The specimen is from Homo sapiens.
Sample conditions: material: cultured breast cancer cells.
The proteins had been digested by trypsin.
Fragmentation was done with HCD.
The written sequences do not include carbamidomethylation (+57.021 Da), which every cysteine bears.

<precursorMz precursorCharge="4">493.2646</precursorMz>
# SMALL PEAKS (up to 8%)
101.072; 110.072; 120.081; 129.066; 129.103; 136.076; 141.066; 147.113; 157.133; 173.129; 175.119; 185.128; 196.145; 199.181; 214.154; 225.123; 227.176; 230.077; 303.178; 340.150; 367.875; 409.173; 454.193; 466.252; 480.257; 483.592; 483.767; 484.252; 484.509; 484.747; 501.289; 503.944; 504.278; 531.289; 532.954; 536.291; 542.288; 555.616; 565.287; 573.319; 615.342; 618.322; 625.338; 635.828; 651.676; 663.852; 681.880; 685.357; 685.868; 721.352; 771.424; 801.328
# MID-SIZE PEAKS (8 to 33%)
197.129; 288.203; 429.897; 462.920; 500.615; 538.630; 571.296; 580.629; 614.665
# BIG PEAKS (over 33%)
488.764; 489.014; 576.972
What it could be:
#1 QLDNIVGERGRLDSELR	0.99
Modified residues: none
Chemical formula: C81H140N28O29
Calculated mass: 1969.0341 Da
Precursor error: -2.4 ppm
Share of listed intensity explained: 65%
Organism: Homo sapiens
Stretches of unproven order: G7-E8, R9-D13, S14-E15
Marked peaks:
m/z 101.072: a1
m/z 175.119: y1
m/z 214.154: a2
m/z 225.123: b2-NH3
m/z 230.077: int DN
m/z 288.203: y2
m/z 340.150: b3-NH3
m/z 367.875: y9^3+
m/z 429.897: y11^3+
m/z 454.193: b4-NH3
m/z 462.920: y12^3+
m/z 488.764: precursor-H2O^4+
m/z 489.014: precursor-NH3^4+
m/z 500.615: y13^3+
m/z 504.278: y4
m/z 538.630: y14^3+
m/z 576.972: y15^3+
m/z 614.665: y16^3+
m/z 635.828: y11-NH3^2+
m/z 685.357: y12-NH3^2+